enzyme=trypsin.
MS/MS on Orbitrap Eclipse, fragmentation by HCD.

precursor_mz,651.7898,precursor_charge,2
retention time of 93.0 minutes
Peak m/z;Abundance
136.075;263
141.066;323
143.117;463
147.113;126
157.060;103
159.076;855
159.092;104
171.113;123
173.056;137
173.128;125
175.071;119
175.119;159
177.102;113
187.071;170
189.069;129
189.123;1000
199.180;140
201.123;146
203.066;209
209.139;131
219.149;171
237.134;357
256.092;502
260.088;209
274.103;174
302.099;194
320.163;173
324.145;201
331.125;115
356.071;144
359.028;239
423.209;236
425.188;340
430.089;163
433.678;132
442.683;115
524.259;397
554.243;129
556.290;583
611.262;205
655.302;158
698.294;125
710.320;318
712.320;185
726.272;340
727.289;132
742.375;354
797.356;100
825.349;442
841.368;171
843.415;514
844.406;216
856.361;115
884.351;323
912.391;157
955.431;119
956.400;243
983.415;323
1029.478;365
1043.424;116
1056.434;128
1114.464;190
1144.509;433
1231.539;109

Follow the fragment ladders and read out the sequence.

The neutral mass calculated from the precursor m/z 651.7898 and charge 2+ is 1301.565 Da.

Series: y; read from: C-terminus; start: water plus a proton (19.018):
y2 189.123: +170.105 = a gap that may be A + V, or G + L/I (this step gives no order)
y3 320.163: +131.040 = M
y5 556.290: +236.127 = a gap that may be H + V (this step gives no order)
y6 742.375: +186.085 = W
y7 843.415: +101.040 = T
y(n) 1029.478: +186.063 = a gap that may be W, or A + D, or E + G (this step gives no order)
y(n) 1144.509: +115.031 = D
y(n) 1231.539: +87.030 = S
From the last y ion to the intact peptide (MH+): 71.03 = A

Here is the b series, read from the N-terminus and starting from a proton (1.007):
b2 159.076: +158.069 = a gap that may be A + S, or G + T (this step gives no order)
b3 274.103: +115.027 = D
b4 331.125: +57.022 = G
b(n) 884.351: +553.226 = a gap of unknown composition
b(n) 983.415: +99.064 = V
b(n) 1114.464: +131.049 = M
Spacing between the final b ion and MH+ minus water: 170.10 = a gap that may be A + V, or G + L/I (this step gives no order)

The complement of y 843.415 lies 129.04 from b 331.125: E
The complement of y 556.290 lies 137.06 from b 884.351: H

What the steps support is ASDGETWHVM[gap 170.105]; they leave the rest open.

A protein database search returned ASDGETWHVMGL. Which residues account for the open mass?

GL weighs 170.106, for the gap of 170.105.
The peptide's calculated mass is 1301.571 Da.

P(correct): 0.99
Peak annotations: 141.07: b2-18, 159.08: b2, 159.09: imm. W, 171.11: y2-18, 173.06: int(DG), 175.07: int(SD-28), 187.07: int(GE), 189.07: int(MG), 189.12: y2, 203.07: int(SD), 209.14: int(HV-28), 237.13: int(HV), 256.09: b3-18, 260.09: int(SDG), 274.10: b3, 302.10: int(DGE), 320.16: y3, 324.15: int(WH), 331.13: b4, 433.68: b8-18^2, 442.68: b8^2, 524.26: int(TWHV), 556.29: y5, 742.38: y6, 843.42: y7, 856.36: a8, 884.35: b8, 955.43: a9, 983.42: b9, 1029.48: y9, 1114.46: b10, 1144.51: y10, 1231.54: y11